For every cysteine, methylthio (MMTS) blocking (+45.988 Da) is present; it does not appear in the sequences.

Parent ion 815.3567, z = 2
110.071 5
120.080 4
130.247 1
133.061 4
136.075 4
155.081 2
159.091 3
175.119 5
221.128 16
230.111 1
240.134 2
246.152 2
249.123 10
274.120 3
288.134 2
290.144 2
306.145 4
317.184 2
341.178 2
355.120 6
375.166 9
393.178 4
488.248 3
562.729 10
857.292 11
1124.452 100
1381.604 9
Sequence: TFGSLPGLSMCAEDR, almost certain
Calculated mass: 1628.6997 Da
Precursor mass error: -0.5 ppm
Cleavages seen: 7 of 14
Source protein: Ceruloplasmin (CP, P00450)
Protein positions: 266-280
Measured neutral mass: 1628.699 Da
Order not shown by the fragments: T1-F2, P6-L8, S9-E13
Fragment ions:
  1124.452 y10
  221.128 a2
  857.292 y7
  562.729 y10^2
  249.123 b2
  375.166 b4-H2O
  175.119 y1
  120.080 imm. F
  306.145 b3
  393.178 b4
  488.248 b5-H2O
  155.081 int. PG
  288.134 b3-H2O
  290.144 y2

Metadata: The sample material stems from Homo sapiens. Experimental condition: material: amniotic fluid. Digested with trypsin. The peptides were measured on Orbitrap Exploris 480.